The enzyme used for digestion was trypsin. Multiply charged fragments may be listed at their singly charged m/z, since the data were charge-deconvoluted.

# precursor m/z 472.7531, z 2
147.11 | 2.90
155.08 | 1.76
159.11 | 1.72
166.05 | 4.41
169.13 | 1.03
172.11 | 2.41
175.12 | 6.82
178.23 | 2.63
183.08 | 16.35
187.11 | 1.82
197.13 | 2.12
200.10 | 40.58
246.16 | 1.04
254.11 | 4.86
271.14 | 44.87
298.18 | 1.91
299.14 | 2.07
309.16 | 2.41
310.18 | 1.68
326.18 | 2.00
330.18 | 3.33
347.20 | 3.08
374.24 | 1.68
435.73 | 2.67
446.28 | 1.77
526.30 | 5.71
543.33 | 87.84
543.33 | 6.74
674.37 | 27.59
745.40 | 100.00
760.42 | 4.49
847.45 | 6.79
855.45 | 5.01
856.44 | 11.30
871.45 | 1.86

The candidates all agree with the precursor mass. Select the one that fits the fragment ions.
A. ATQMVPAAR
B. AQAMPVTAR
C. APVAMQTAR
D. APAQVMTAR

Answer: B, AQAMPVTAR. Matched b and y ions stand at 2 for A, 9 for B, 3 for C and 3 for D.

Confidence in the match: 0.99
Peak assignments:
- int(PV-28), 169.13
- a2, 172.11
- y1, 175.12
- b2-17, 183.08
- int(PV), 197.13
- b2, 200.10
- y2, 246.16
- b3-17, 254.11
- b3, 271.14
- int(PVT), 298.18
- y3-17, 330.18
- y3, 347.20
- y4, 446.28
- y5-17, 526.30
- y5, 543.33
- y6, 674.37
- y7, 745.40
- y8-18, 855.45
- y8-17, 856.44